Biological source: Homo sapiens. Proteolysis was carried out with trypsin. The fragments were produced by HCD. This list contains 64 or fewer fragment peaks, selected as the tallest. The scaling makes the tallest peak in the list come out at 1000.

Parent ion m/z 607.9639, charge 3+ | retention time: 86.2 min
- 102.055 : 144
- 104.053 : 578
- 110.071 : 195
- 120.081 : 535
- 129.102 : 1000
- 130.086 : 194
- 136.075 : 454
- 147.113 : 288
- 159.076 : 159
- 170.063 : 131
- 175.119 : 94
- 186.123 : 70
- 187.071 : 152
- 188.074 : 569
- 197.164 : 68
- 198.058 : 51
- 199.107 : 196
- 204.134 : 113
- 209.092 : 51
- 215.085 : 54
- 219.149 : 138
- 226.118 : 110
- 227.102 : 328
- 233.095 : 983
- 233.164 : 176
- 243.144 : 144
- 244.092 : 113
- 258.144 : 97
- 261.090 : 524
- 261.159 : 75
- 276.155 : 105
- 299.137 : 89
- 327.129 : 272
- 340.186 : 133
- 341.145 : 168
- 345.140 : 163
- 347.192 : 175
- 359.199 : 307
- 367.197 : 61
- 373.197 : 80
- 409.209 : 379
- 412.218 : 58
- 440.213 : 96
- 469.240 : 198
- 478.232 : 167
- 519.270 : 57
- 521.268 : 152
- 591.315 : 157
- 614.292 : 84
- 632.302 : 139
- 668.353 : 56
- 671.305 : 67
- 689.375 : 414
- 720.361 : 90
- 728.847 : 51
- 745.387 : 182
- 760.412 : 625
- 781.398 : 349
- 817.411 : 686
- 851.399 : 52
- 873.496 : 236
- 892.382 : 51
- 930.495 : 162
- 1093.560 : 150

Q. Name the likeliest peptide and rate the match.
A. MEPENKYLPELMAEK
Est. probability: 99%
Not ruled out: n/a

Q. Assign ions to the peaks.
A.
129.10 y1-H2O
233.10 a2
817.41 y7
104.05 imm M
261.09 b2
136.08 imm Y
409.21 y7 2+
781.40 y13 2+
227.10 int EP
147.11 y1
469.24 int PENK
199.11 int EP-CO
130.09 y1-NH3
745.39 int PENKYL
347.19 y3
341.15 int PEN
478.23 y4
930.50 y8
591.32 y5
521.27 y13 3+
1093.56 y9
243.14 int NK
102.06 imm E
632.30 int PENKY
340.19 int LPE
244.09 int EN
276.16 y2
258.14 y2-H2O
720.36 y6
671.31 int PELMAE
668.35 y11 2+
892.38 b7
209.09 int EP-H2O